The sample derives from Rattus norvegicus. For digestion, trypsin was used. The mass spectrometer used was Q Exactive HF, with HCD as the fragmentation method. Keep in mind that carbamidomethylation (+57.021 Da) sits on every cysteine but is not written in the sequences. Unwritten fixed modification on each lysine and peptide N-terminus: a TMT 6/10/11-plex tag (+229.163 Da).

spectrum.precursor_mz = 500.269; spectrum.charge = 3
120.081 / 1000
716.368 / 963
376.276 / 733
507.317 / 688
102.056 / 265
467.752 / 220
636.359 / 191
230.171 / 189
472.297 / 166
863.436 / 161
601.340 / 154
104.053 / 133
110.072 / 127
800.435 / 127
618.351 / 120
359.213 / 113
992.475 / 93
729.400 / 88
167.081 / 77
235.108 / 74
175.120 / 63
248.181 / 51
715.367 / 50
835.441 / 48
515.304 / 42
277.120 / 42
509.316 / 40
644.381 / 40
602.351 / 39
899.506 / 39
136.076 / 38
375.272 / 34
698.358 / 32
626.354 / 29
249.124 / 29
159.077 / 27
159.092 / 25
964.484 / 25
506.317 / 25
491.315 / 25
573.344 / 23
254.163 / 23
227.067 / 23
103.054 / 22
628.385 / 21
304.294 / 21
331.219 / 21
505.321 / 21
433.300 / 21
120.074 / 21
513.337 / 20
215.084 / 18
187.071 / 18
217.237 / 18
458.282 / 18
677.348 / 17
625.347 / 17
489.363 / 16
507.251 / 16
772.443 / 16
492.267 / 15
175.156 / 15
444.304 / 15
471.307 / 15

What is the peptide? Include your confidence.
ELEDFEMK 0.99

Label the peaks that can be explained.
102.056: immonium E
104.053: immonium M
120.081: immonium F
230.171: cleaved tag
249.124: FE-CO internal
254.163: y2++
277.120: FE internal
331.219: a1
359.213: b1
376.276: y1
444.304: a2
472.297: b2
507.317: y2
573.344: a3
601.340: b3
618.351: y3-H2O
636.359: y3
698.358: b4-H2O
716.368: b4
835.441: a5
863.436: b5
964.484: a6
992.475: b6

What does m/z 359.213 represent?
m/z 359.213 is assigned as b1, that is, the first residue (E), charge 1+.

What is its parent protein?
ATP binding cassette subfamily F member 2 (Abcf2, A0A096MIV5), residues 63 to 70.

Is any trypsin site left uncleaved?
Zero missed sites.

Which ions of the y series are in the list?
y1, y2 and y3.